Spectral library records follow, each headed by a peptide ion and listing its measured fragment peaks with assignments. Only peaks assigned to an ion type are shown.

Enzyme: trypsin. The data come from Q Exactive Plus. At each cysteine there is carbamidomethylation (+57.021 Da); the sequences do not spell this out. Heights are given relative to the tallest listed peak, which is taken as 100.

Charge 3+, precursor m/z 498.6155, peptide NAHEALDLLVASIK
BEGIN PEAKS
110.07|29% [imm(H)]
129.10|33% [y(1)-18]
130.09|12% [y(1)-17]
147.11|30% [y(1)]
201.12|11% [y(4)-17(2+)]
258.15|8% [int. VAS]
260.20|13% [y(2)]
323.15|11% [b(3)]
347.23|13% [y(3)]
418.26|41% [y(4)]
452.19|17% [b(4)]
517.33|100% [y(5)]
523.22|32% [b(5)]
630.42|33% [y(6)]
751.33|76% [b(7)]
864.42|43% [b(8)]
977.51|11% [b(9)]
END PEAKS
P(correct): 99%

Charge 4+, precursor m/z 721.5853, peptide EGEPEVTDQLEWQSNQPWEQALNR
BEGIN PEAKS
199.07|5% [int. TD-18]
199.11|5% [int. EP-28]
202.08|7% [int. SN]
216.10|16% [int. QS]
217.08|6% [int. TD]
227.10|30% [int. EP]
243.11|3% [int. NQ]
243.13|7% [int. LE]
244.09|9% [int. DQ]
256.14|13% [int. PW-28]
272.14|3% [y(2)-17]
284.14|12% [int. PW]
289.16|14% [y(2)]
315.14|13% [int. WQ]
316.12|3% [b(3)]
326.17|16% [int. PEV]
330.14|11% [int. QSN]
345.14|8% [int. TDQ]
402.25|21% [y(3)]
413.18|7% [int. PWE]
427.22|6% [int. PEVT]
473.28|29% [y(4)]
507.26|12% [y(8)(2+)]
524.19|9% [b(5)-18]
542.24|12% [int. PEVTD]
584.32|5% [y(5)-17]
601.34|49% [y(5)]
613.28|3% [a(6)]
623.26|9% [b(6)-18]
641.28|19% [b(6)]
712.37|8% [y(6)-18]
713.37|3% [y(6)-17]
724.31|9% [b(7)-18]
730.38|48% [y(6)]
742.32|8% [b(7)]
857.35|5% [b(8)]
916.47|21% [y(7)]
967.41|6% [b(9)-18]
985.41|15% [b(9)]
996.49|5% [y(8)-17]
1013.51|100% [y(8)]
1080.48|3% [b(10)-18]
1098.50|8% [b(10)]
1124.55|7% [y(9)-17]
1141.57|7% [y(9)]
1255.61|6% [y(10)]
1342.65|14% [y(11)]
END PEAKS
P(correct): 99%

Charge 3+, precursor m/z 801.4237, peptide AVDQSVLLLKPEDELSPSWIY
BEGIN PEAKS
171.11|50% [b(2)]
182.08|100% [y(1)]
286.14|32% [b(3)]
295.17|82% [y(2)]
342.13|24% [int. PED]
353.16|77% [int. PSW-18]
371.17|71% [int. PSW]
471.17|39% [int. PEDE]
483.22|23% [b(5)-18]
501.23|43% [b(5)]
582.29|40% [b(6)-18]
584.26|34% [int. PEDEL]
600.30|40% [b(6)]
671.28|44% [int. PEDELS]
695.37|23% [b(7)-18]
713.38|50% [b(7)]
826.47|67% [b(8)]
921.54|23% [b(9)-18]
939.55|60% [b(9)]
1537.81|31% [b(14)]
1650.89|40% [b(15)]
1719.92|26% [b(16)-18]
1737.93|49% [b(16)]
END PEAKS
P(correct): 99%